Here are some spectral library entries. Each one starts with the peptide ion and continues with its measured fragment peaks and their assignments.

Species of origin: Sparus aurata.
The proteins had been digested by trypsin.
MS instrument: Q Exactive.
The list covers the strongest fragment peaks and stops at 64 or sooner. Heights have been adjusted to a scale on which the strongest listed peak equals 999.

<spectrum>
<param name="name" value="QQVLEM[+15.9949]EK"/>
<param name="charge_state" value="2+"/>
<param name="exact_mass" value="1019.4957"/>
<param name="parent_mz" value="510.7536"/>
<mz_array>72.081 74.060 84.044 84.081 86.096 87.055 87.312 88.039 101.071 102.055 110.071 113.071 115.086 117.102 128.081 129.065 129.102 130.086 131.081 133.060 136.075 143.081 144.330 146.091 147.112 154.049 159.075 166.085 169.096 171.075 175.118 183.111 185.091 185.164 186.122 195.075 212.101 213.158 230.113 235.073 239.112 240.096 339.164 386.212 416.222 423.188 430.189 442.023 469.747 473.734 478.765 488.232 501.747 552.229 601.311 615.833 665.311 687.369 692.313 726.369 764.377 787.437 790.369 807.341</mz_array>
<intensity_array>999 113 319 324 628 80 57 117 202 169 91 62 69 62 69 133 529 140 104 125 99 76 56 74 202 182 122 100 67 68 218 61 56 412 109 58 83 86 64 148 100 235 91 67 85 72 90 70 114 68 78 60 136 108 71 110 106 61 71 87 87 67 70 205</intensity_array>
<assignment>"imm V" "" "imm E-H2O" "imm K-NH3" "imm L/I" "" "" "" "a1" "imm E" "" "" "" "" "" "" "y1-H2O" "y1-NH3" "" "" "" "" "" "" "y1" "" "" "" "" "" "" "" "" "" "" "" "" "" "" "" "b2-H2O" "b2-NH3" "b3-NH3" "" "" "y3" "" "" "" "" "" "y4-CH4SO" "prec-H2O^2" "y4" "y5-CH4SO" "" "y5" "" "" "" "y6" "" "" ""</assignment>
</spectrum>
Chance of being right: 99%

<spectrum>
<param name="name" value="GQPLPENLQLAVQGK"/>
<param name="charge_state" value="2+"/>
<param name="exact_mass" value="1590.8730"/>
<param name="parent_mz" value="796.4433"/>
<mz_array>110.071 115.086 120.080 129.065 129.102 130.085 133.042 136.075 144.332 147.112 152.033 158.092 166.052 169.060 171.112 175.118 183.148 186.086 187.107 190.052 199.107 204.133 207.112 211.143 215.138 226.117 227.101 235.106 242.149 253.084 254.149 282.896 283.139 302.145 315.165 332.192 341.143 351.200 368.228 384.124 396.222 412.254 431.259 454.227 502.296 582.286 590.323 590.822 598.832 615.380 695.370 703.902 704.401 743.438 766.405 785.844 865.472 970.567 1099.606 1102.434 1196.657 1309.731 1406.796 1407.794</mz_array>
<intensity_array>127 76 254 145 337 119 73 233 82 236 76 85 73 241 82 170 664 812 66 74 119 158 93 395 70 119 132 81 75 132 154 80 252 74 74 118 166 70 88 160 121 70 84 70 135 114 80 86 658 145 80 86 110 117 93 65 118 95 74 81 999 72 117 124</intensity_array>
<assignment>"" "" "" "" "y1-H2O" "y1-NH3" "" "" "" "y1" "" "a2" "" "b2-NH3" "AV internal" "" "PL-CO internal" "b2" "y2-NH3" "" "PE-CO internal" "y2" "" "PL internal" "" "QP internal" "PE internal" "" "LQ internal" "" "" "" "b3" "" "y3-NH3" "y3" "PEN internal" "" "a4" "" "b4" "QLAV internal" "y4" "LPEN internal" "y5" "PENLQ internal" "y11-NH3^2" "y11-NH3^2 M+1" "y11^2" "y6" "PENLQL internal" "y13^2" "y13^2 M+1" "y7" "" "" "" "y9" "y10" "" "y11" "y12" "y13" "y13 M+1"</assignment>
</spectrum>
Chance of being right: 99%

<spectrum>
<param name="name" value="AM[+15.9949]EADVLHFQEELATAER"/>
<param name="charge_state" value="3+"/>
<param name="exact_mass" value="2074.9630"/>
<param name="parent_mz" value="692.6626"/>
<mz_array>147.112 155.081 157.133 159.091 171.112 173.128 175.118 185.128 186.086 199.180 201.122 202.052 211.107 215.138 219.079 228.133 229.117 230.112 235.107 256.164 263.101 272.123 272.171 285.154 357.211 377.212 385.206 444.280 476.245 476.281 523.285 547.282 589.365 660.364 665.820 666.321 671.659 673.338 690.411 716.463 727.357 774.386 787.417 789.410 819.455 829.410 829.544 856.544 864.928 887.469 918.447 920.515 920.943 929.447 929.949 942.628 991.510 992.510 1000.554 1046.501 1121.550 1149.610 1193.573 1330.631</mz_array>
<intensity_array>277 360 192 187 175 218 821 342 444 187 367 377 220 219 376 176 321 208 999 237 354 480 210 230 206 215 270 418 245 271 169 370 171 207 386 425 179 249 480 187 203 643 377 262 252 168 305 223 260 852 325 308 259 437 585 195 293 518 473 318 284 182 652 341</intensity_array>
<assignment>"" "b2-CH4SO" "" "" "" "" "y1" "" "" "" "" "" "" "" "b2" "" "" "y4-NH3^2" "" "" "" "" "" "" "LATA internal" "" "" "" "y4" "" "" "y5" "" "y6" "y11^2" "y11^2 M+1" "" "" "" "" "" "" "" "y7" "" "y14^2" "" "" "y15^2" "" "y8" "" "y16-NH3^2" "y16^2" "y16^2 M+1" "" "" "" "" "y9" "" "" "y10" "y11"</assignment>
</spectrum>
Chance of being right: 99%